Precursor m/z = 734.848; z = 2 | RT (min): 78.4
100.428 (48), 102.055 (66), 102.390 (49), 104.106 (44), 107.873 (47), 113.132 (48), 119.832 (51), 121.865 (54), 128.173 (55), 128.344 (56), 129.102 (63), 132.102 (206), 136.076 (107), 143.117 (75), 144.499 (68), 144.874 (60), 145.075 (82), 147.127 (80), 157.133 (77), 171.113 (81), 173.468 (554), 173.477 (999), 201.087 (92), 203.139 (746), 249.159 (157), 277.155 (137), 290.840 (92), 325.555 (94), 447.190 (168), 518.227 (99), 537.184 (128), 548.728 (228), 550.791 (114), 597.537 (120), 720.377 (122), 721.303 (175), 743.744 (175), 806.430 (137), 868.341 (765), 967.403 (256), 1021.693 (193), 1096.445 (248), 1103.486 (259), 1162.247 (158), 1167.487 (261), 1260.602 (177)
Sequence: IYDEEAM(ox)VEAVAL
Confidence in the match: very strong
Modifications: oxidation on M7
Theoretical neutral mass: 1467.6803 Da
Intensity explained: 46%
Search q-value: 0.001
Protein match: Pro-cathepsin H (CTSH, P09668)
Residues: 233-245
Taxon: Homo sapiens
Neutral mass: 1467.681 Da
Ions assigned: 102.055 -> imm E, 132.102 -> y1, 136.076 -> imm Y, 203.139 -> y2, 249.159 -> a2, 277.155 -> b2, 447.190 -> internal EAM(ox)V, 537.184 -> internal YDEE, 721.303 -> b6, 868.341 -> b7, 967.403 -> b8, 1096.445 -> b9, 1103.486 -> b10-CH4SO, 1167.487 -> b10

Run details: Organism: Homo sapiens. Experimental condition: material: B lymphoblastoid cells (EBV-transformed), HLA-DQ8 immunopurified peptides; extract: anti-HLA-DQ immunoaffinity, acid elution. Data were acquired on peptides that had not been treated with a protease. MS used: Orbitrap Fusion.